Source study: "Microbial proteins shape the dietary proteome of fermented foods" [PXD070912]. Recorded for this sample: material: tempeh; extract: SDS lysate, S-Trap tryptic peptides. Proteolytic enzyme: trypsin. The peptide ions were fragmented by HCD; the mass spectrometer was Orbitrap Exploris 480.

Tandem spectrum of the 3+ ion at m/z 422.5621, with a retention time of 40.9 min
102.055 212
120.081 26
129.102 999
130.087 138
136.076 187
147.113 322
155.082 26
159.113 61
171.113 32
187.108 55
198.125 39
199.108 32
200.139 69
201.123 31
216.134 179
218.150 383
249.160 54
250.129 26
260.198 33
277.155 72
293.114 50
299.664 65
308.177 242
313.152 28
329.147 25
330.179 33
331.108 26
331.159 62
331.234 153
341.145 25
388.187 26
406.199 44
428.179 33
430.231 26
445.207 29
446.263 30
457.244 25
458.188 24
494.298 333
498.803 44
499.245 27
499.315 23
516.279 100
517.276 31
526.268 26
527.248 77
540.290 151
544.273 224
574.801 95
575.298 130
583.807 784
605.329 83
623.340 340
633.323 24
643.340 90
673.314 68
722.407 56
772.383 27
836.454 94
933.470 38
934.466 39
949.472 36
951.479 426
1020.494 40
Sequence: VSKDNVEYLAK
Confidence: 0.99
Modified residues: none
Elemental formula: C56H92N14O19
Theoretical neutral mass: 1264.6663 Da
Precursor error: -1.5 ppm
Intensity explained: 87%
Bond coverage: 10 of 10
What each peak is:
102.055,imm. E
129.102,y1-H2O
130.087,y1-NH3
136.076,imm. Y
147.113,y1
159.113,a2
187.108,b2
198.125,SK-H2O internal
200.139,y2-H2O
201.123,y2-NH3
216.134,SK internal
218.150,y2
249.160,YL-CO internal
277.155,YL internal
293.114,EY internal
313.152,SKD-H2O internal
329.147,DNV internal
331.159,SKD internal
331.234,y3
388.187,EYL-H2O internal
406.199,EYL internal
430.231,b4
445.207,SKDN internal
457.244,KDNV internal
458.188,DNVE internal
494.298,y4
516.279,a5
526.268,b5-H2O
527.248,b5-NH3
540.290,y9++
544.273,b5
574.801,y10-H2O++
575.298,y10-NH3++
583.807,y10++
605.329,y5-H2O
623.340,y5
643.340,b6
722.407,y6
772.383,b7
836.454,y7
933.470,y8-H2O
934.466,y8-H2O M+1
951.479,y8